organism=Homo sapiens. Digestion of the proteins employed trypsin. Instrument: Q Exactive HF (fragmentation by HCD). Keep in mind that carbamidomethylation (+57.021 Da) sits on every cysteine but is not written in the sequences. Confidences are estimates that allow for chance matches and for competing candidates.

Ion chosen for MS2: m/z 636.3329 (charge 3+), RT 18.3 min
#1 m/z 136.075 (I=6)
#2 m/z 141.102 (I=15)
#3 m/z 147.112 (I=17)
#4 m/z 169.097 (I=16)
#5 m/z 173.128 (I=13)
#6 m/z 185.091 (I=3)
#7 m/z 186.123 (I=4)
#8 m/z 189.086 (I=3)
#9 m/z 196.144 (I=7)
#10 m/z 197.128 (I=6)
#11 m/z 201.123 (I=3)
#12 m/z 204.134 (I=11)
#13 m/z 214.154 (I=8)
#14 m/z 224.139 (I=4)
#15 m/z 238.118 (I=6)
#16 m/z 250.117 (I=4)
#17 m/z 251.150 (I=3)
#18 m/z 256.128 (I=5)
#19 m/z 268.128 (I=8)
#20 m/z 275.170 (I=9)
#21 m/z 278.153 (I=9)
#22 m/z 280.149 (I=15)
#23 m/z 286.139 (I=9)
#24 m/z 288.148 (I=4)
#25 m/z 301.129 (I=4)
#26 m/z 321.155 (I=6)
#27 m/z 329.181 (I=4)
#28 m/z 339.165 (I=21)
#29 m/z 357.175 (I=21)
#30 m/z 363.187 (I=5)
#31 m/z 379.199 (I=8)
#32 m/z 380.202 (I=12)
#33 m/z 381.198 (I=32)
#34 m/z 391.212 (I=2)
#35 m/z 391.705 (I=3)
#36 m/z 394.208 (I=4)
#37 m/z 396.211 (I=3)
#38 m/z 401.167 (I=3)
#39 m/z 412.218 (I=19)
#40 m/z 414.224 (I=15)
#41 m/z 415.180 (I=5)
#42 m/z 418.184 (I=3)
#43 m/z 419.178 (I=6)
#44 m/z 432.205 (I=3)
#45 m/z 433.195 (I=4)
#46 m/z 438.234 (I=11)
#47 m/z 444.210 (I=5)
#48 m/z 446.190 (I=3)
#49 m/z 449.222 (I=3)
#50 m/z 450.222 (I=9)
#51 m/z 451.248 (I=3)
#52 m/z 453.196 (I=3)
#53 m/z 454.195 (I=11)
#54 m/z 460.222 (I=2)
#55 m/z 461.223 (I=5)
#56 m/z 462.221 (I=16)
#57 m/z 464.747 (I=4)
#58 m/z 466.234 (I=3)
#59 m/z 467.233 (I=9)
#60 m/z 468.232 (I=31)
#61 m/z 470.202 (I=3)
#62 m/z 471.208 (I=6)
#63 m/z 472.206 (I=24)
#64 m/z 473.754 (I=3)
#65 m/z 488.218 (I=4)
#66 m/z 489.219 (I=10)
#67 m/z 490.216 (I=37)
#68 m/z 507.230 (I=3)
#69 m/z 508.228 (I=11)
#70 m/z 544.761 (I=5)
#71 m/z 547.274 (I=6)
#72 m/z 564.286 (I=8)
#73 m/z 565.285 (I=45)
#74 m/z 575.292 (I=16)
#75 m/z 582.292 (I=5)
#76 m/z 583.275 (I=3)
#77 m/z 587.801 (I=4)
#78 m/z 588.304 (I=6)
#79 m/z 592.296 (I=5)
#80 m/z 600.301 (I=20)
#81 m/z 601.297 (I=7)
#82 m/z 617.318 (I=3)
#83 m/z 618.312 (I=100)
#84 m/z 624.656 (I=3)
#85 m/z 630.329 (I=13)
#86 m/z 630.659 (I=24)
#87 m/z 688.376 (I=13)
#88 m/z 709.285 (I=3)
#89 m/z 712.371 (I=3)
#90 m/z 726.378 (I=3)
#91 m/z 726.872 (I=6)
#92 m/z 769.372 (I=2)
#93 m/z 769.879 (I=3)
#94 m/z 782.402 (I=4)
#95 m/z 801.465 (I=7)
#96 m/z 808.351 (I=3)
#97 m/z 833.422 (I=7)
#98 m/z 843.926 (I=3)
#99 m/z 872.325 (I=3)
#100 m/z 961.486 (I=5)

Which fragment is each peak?
147.112: y1, 204.134: y2, 275.170: y3, 438.234: y4, 575.292: y5, 288.148: y5++, 688.376: y6, 801.465: y7, 961.486: y8, 769.372: y13++, 833.422: y14++, 473.754: b8++, 186.123: y2-H2O, 224.139: b2-H2O, 782.402: b7-NH3, 391.212: b7-H2O++, 391.705: b7-NH3++, 464.747: b8-H2O++, 544.761: b9-H2O++, 726.378: b12-H2O++, 726.872: b12-NH3++, 214.154: a2, 630.329: prec-H2O+++, 630.659: prec-NH3+++, 136.075: immonium Y, 769.879: y13++ 13C

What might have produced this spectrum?
QLKDKADFCIIHYAGK
Match confidence: confident
Could also be: none in contention

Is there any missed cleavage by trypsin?
Missed sites: 2, after K3 and K5.

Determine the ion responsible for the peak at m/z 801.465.
The m/z 801.465 peak is y7, meaning the last 7 residues (IIHYAGK), charge 1+.

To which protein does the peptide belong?
Myosin-10 (MYH10, P35580), residues 568 to 583; the same sequence is also encoded elsewhere (other genes: 1).

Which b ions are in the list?
b8.